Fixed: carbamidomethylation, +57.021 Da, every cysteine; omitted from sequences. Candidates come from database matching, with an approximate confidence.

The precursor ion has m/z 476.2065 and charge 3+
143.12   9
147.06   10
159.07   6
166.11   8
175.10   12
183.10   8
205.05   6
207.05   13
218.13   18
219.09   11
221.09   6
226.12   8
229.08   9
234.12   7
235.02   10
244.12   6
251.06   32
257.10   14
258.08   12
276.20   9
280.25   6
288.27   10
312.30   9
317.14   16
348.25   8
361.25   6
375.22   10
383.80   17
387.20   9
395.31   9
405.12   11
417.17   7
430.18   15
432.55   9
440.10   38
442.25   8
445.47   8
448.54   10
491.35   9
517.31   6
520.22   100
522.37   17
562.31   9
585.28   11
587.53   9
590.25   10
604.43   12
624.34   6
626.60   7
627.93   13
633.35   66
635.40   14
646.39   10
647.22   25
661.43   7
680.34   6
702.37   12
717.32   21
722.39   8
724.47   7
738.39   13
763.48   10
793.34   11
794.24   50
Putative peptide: CHEYGFLDEEK
Probability: 99%
Close rivals: none found
Backbone bonds with an ion: 7 of 10
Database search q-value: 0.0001
Annotated peaks:
147.06  y1
276.20  y2
317.14  y5(2+)
387.20  y3-18
405.12  y3
520.22  y4
590.25  b4
633.35  y5
647.22  b5
794.24  b6

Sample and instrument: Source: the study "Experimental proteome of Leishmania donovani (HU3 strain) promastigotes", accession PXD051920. The sample was taken from Leishmania donovani. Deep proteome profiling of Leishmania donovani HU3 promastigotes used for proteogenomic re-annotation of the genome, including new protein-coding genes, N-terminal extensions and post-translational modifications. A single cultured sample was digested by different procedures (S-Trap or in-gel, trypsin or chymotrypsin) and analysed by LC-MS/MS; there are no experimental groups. The protease used was trypsin. Mass spectrometer used: LTQ Orbitrap Velos. Fragment masses are of low resolution, good to about 0.5 m/z.